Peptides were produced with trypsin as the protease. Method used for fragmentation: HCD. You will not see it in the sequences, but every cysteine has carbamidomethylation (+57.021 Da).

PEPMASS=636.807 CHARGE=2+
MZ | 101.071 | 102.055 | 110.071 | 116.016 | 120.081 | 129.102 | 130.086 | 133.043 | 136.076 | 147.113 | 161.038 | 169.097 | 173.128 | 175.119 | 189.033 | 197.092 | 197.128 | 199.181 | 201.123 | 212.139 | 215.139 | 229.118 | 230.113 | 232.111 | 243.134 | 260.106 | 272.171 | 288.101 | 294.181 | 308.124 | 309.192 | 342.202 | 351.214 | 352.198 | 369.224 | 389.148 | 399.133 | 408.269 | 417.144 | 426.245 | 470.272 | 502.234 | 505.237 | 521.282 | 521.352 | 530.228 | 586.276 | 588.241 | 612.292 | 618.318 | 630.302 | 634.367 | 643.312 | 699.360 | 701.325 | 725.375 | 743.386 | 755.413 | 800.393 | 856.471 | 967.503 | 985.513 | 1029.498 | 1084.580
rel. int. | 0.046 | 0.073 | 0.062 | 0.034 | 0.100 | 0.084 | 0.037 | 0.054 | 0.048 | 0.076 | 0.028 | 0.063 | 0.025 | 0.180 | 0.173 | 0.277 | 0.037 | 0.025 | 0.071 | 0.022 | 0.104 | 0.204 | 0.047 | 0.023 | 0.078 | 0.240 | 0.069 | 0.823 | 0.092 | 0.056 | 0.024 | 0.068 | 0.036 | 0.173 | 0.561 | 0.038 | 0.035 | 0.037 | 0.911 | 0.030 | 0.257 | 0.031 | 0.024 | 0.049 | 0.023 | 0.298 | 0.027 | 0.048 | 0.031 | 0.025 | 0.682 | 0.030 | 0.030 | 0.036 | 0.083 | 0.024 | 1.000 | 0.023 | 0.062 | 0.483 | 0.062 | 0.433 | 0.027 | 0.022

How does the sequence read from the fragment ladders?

The precursor's neutral mass is 1271.599 Da, given m/z 636.807 and charge 2+.

Stepping through the y ions from the C-terminus, beginning from water plus a proton (19.018):
y1 175.119: +156.101 = R
y2 272.171: +97.052 = P
y3 369.224: +97.053 = P
y4 470.272: +101.048 = T
y5 630.302: +160.030 = C(+57.02)
y6 743.386: +113.084 = L/I
y7 856.471: +113.085 = L/I
y8 985.513: +129.042 = E
y9 1084.580: +99.067 = V
MH+ exceeds the last y ion by 188.03, corresponding to C(+57.02) with the terminal +27.99

Reading from the N-terminal end, the b series starts at a proton (1.007):
b1 189.033: +188.026 = C(+57.02) with the terminal +27.99
b2 288.101: +99.068 = V
b3 417.144: +129.043 = E
b4 530.228: +113.084 = L/I
b5 643.312: +113.084 = L/I

Spectrum assigned to (+27.99)-CVEILCTPPR (calc. 1271.600 Da). These steps cannot tell L from I.

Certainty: good
Explained peaks: 102.055 [immonium E], 133.043 [immonium C(cam)], 161.038 [a1], 175.119 [y1], 189.033 [b1], 201.123 [internal VE-CO], 215.139 [internal EI-CO], 229.118 [internal VE], 243.134 [internal EI], 260.106 [a2], 272.171 [y2], 288.101 [b2], 342.202 [internal VEI], 351.214 [y3-H2O], 352.198 [y3-NH3], 369.224 [y3], 389.148 [a3], 399.133 [b3-H2O], 417.144 [b3], 470.272 [y4], 502.234 [a4], 530.228 [b4], 612.292 [y5-H2O], 630.302 [y5], 643.312 [b5], 725.375 [y6-H2O], 743.386 [y6], 856.471 [y7], 967.503 [y8-H2O], 985.513 [y8], 1084.580 [y9]